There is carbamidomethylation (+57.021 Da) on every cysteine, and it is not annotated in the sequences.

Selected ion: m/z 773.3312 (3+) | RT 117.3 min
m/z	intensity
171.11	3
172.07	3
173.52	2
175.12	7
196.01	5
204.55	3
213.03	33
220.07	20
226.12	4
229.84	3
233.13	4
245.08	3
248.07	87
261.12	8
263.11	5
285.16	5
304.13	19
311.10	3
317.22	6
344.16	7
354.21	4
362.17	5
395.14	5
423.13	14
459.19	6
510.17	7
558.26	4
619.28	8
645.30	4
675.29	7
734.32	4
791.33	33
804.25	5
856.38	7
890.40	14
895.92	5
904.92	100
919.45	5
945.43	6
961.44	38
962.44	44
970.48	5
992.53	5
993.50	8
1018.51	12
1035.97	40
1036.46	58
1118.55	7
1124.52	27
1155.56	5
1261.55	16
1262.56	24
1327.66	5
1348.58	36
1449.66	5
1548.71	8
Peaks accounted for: 175.12: y1; 619.28: y4; 791.33: y6; 890.40: y7; 961.44: y8; 1261.55: y10; 1348.58: y11; 1548.71: y13; 856.38: y14^2; 904.92: y15^2; 962.44: y16^2; 1035.97: y17^2; 248.07: b2; 395.14: b3; 510.17: b4; 220.07: a2; 171.11: AV internal; 233.13: PY-CO internal; 245.08: DE internal; 261.12: PY internal; 263.11: FD internal; 344.16: PYT-H2O internal; 362.17: PYT internal; 423.13: CFD internal
Peptide: SCFDPYTVSHYAVGDEWER [high]
PTMs: only the fixed ones | Calculated monoisotopic mass: 2316.9746 Da | Matched intensity: 64% | Bond coverage: 12 of 18 | Protein: Fibronectin (FN1, P02751) | Organism: Homo sapiens | Precursor neutral mass: 2316.972 Da | Order not fixed by the main ion series: S1-C2, T7-V8, H10-Y11, G14-D15, E16-E18

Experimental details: Sample from Homo sapiens. Sample details: strain: OVCAR433; material: exosomes from cell culture; health: epithelial ovarian cancer; method: Q Exactive LC-MS/MS. The fragments were produced by HCD.